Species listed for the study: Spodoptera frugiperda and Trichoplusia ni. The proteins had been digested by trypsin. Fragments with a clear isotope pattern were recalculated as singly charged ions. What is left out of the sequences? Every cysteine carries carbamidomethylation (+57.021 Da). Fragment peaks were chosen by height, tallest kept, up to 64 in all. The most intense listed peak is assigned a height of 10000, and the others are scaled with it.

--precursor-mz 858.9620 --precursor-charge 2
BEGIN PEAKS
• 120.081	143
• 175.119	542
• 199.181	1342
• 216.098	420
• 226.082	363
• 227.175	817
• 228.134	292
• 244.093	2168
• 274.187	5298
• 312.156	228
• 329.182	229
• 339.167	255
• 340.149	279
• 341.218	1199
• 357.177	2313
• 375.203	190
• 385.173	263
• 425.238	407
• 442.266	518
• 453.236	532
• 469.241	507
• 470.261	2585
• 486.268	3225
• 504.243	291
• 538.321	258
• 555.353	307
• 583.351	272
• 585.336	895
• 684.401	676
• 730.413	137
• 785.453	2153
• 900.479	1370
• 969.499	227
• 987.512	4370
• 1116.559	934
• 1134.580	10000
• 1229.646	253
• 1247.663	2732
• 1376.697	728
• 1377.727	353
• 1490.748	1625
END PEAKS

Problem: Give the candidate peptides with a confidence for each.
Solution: LINEIFSDTVVPDVR
Estimated confidence: 0.99
Lower-ranked matches: n/a

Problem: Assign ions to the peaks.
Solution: y10 (1134.580) | y2 (274.187) | y9 (987.512) | y4 (486.268) | y11 (1247.663) | b4 (470.261) | int. INE (357.177) | int. NE (244.093) | y7 (785.453) | y13 (1490.748) | y8 (900.479) | a2 (199.181) | b3 (341.218) | y10-H2O (1116.559) | y5 (585.336) | b2 (227.175) | y12 (1376.697) | y6 (684.401) | y1 (175.119) | b4-NH3 (453.236) | a4 (442.266) | y4-NH3 (469.241) | int. NE-CO (216.098) | int. NE-H2O (226.082) | a5 (555.353) | int. IN (228.134) | int. NEIF (504.243) | b5 (583.351) | int. INE-H2O (339.167) | y11-H2O (1229.646) | int. VPD (312.156) | y9-H2O (969.499) | immonium F (120.081) | b6 (730.413)

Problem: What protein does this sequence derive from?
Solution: SFRICE_002710 (SFRICE_002710, A0A2H1VM80, Spodoptera frugiperda), residues 281 to 295 (other genes whose proteins hold it: 2).

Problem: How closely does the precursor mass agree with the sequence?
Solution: The expected m/z is 858.9620, making the error 0.0 ppm.

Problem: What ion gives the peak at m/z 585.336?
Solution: The peak at m/z 585.336 is the ion y5, which here means the last 5 residues (VPDVR), charge 1+.

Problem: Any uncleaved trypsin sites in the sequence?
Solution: There are none.